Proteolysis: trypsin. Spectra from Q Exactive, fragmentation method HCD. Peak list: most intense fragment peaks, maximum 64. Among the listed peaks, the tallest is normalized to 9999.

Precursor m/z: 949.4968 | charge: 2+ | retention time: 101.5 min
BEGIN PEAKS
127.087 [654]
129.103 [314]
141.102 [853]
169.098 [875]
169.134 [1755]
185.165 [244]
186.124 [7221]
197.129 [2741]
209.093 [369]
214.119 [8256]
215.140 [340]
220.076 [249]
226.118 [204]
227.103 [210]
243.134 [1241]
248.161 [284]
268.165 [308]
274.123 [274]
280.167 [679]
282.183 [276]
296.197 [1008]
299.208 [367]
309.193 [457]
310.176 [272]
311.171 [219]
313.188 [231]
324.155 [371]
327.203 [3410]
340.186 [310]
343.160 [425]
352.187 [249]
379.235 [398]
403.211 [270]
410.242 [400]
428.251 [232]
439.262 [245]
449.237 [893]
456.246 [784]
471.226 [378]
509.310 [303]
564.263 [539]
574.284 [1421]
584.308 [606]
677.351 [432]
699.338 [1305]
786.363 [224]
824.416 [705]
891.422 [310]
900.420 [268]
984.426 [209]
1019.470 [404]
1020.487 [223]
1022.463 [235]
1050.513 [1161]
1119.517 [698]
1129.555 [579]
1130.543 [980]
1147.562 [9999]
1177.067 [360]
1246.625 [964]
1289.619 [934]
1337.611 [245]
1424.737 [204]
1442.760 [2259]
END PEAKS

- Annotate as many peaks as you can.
  248.161  y2
449.237  y4
564.263  y5
677.351  y6
824.416  y7
1050.513  y9
1147.562  y10
574.284  y10++
1246.625  y11
1442.760  y13
214.119  b2
327.203  b3
456.246  b4
129.103  y1-H2O
1129.555  y10-H2O
1130.543  y10-NH3
1424.737  y13-H2O
309.193  b3-H2O
310.176  b3-NH3
186.124  a2
299.208  a3
428.251  a4
169.134  internal-PV-CO
197.129  internal-PV
209.093  internal-EP-H2O
215.140  internal-IE-CO
227.103  internal-EP
243.134  internal-IE
296.197  internal-PVV
324.155  internal-PPE
340.186  internal-IEP
471.226  internal-PPEF
584.308  internal-PPEFL
699.338  internal-PPEFLD

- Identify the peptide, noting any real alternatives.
  NVIEPVVPPEFLDSNTK
Confidence in the match: confident

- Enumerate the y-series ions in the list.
  y2, y4, y5, y6, y7, y9, y10, y11 and y13.